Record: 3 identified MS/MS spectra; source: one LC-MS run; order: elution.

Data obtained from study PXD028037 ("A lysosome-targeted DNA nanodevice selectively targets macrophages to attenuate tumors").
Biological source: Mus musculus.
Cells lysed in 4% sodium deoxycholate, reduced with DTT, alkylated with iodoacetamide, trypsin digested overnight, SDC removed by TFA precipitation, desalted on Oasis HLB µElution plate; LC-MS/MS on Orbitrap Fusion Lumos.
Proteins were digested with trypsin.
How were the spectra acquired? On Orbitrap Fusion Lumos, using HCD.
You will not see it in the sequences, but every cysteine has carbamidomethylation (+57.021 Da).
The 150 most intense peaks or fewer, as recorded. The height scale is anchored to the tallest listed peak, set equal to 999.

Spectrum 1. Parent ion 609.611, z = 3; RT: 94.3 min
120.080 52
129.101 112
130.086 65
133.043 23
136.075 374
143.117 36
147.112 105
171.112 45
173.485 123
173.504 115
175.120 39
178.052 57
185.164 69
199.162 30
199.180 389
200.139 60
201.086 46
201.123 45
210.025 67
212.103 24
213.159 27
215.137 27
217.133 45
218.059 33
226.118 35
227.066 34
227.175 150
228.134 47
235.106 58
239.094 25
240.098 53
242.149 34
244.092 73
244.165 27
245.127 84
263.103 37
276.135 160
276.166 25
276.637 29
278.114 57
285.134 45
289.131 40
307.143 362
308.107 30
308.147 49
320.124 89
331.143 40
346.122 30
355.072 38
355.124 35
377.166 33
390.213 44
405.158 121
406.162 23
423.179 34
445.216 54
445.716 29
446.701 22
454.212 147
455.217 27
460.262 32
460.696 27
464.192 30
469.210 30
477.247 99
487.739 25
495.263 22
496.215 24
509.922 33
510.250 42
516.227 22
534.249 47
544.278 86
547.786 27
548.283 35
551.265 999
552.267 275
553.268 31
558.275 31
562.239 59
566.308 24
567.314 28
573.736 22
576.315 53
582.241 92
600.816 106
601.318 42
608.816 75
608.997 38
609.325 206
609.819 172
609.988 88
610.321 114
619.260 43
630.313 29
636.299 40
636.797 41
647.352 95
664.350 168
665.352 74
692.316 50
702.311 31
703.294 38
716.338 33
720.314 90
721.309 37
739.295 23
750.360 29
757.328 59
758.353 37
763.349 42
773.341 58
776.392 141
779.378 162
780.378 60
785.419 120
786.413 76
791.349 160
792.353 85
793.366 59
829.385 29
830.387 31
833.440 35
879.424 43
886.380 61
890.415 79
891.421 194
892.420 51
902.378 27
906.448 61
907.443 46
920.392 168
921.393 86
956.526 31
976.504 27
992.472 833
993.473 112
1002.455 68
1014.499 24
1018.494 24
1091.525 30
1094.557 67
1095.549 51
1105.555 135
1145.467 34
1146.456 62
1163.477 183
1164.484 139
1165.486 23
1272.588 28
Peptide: YNFHGTAEQDLPFCK (0.99)
Modified residues: only the fixed ones
Marked peaks:
147.11: y1
307.14: y2
454.21: y3
551.27: y4
276.14: y4²⁺
664.35: y5
779.38: y6
278.11: b2
562.24: b4
619.26: b5
720.31: b6
791.35: b7
920.39: b8
460.70: b8²⁺
1163.48: b10
582.24: b10²⁺
129.10: y1-H2O
130.09: y1-NH3
289.13: y2-H2O
890.42: y7-NH3
445.22: y7-H2O²⁺
773.34: b7-H2O
902.38: b8-H2O
1145.47: b10-H2O
1146.46: b10-NH3
573.74: b10-NH3²⁺
534.25: a4
692.32: a6
763.35: a7
201.09: internal AE
217.13: internal PF-CO
244.09: internal QD
245.13: internal PF
285.13: internal FH
308.11: internal FC
405.16: internal PFC
120.08: imm. F
133.04: imm. C(cam)
136.08: imm. Y
276.64: y4²⁺ iso1
308.15: y2 iso1
406.16: internal PFC iso1
445.72: y7-H2O²⁺ iso1
455.22: y3 iso1
552.27: y4 iso1
553.27: y4 iso2
665.35: y5 iso1
780.38: y6 iso1
792.35: b7 iso1
921.39: b8 iso1
1164.48: b10 iso1
1165.49: b10 iso2
Probably co-isolated: ILTDEAVSGWK, 2+, precursor 609.82. Ions: b2 227.18, y3 390.21, y4 477.25, y5 576.32, y6 647.35, y7 776.39, y8 891.42, y9 992.47, y10 1105.56

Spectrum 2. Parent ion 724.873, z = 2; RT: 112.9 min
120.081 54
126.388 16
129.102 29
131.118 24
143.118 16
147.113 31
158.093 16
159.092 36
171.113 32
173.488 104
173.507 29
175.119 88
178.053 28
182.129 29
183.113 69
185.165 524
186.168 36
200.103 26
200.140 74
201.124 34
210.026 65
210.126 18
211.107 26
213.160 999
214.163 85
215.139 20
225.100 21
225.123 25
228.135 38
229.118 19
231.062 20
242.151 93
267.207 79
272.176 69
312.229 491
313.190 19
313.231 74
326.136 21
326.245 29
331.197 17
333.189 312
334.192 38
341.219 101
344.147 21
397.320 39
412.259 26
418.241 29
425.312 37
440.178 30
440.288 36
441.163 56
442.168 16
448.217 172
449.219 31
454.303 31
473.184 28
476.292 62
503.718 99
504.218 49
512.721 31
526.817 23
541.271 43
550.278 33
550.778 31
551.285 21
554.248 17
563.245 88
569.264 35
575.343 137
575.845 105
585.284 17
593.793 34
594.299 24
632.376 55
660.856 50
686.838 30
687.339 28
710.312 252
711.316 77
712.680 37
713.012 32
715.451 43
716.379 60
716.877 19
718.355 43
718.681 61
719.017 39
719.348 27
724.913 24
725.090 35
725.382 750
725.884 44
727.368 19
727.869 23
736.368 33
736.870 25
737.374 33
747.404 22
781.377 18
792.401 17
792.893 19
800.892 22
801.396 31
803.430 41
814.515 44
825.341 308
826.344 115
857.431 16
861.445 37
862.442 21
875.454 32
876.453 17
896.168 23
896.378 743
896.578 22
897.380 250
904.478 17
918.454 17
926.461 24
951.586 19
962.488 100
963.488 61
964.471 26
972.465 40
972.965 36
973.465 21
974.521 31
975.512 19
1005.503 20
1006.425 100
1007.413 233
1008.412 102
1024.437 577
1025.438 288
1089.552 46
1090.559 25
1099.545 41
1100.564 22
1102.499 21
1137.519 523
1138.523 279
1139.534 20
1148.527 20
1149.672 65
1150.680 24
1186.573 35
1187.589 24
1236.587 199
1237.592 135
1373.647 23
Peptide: VLVIQADFDDGTR (0.99)
Modified residues: none
Marked peaks:
175.12: y1
333.19: y3
448.22: y4
563.25: y5
710.31: y6
825.34: y7
896.38: y8
1024.44: y9
512.72: y9²⁺
1137.52: y10
569.26: y10²⁺
1236.59: y11
213.16: b2
312.23: b3
425.31: b4
158.09: y1-NH3
440.18: y8-NH3²⁺
1006.43: y9-H2O
1007.41: y9-NH3
503.72: y9-H2O²⁺
185.17: a2
397.32: a4
200.10: internal QA
231.06: internal DD
242.15: internal IQ
313.19: internal IQA
326.25: internal LVI
341.22: internal VIQ
412.26: internal VIQA
454.30: internal LVIQ
120.08: imm. F
186.17: a2 iso1
214.16: b2 iso1
313.23: b3 iso1
334.19: y3 iso1
449.22: y4 iso1
504.22: y9-H2O²⁺ iso1
711.32: y6 iso1
826.34: y7 iso1
897.38: y8 iso1
1008.41: y9-NH3 iso1
1025.44: y9 iso1
1138.52: y10 iso1
1139.53: y10 iso2
1237.59: y11 iso1

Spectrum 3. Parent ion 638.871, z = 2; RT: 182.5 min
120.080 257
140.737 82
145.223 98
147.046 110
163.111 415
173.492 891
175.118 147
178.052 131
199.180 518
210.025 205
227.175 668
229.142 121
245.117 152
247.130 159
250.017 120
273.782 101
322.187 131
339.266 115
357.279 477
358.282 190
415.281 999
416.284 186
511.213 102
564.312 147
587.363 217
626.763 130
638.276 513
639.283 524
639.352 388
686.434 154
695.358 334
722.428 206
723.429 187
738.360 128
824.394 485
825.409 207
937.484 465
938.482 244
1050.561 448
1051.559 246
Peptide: LLLLEMIEFR (0.99)
Modified residues: none
Marked peaks:
175.12: y1
322.19: y2
564.31: y4
695.36: y5
824.39: y6
937.48: y7
1050.56: y8
227.18: b2
199.18: a2
120.08: imm. F
938.48: y7 iso1
1051.56: y8 iso1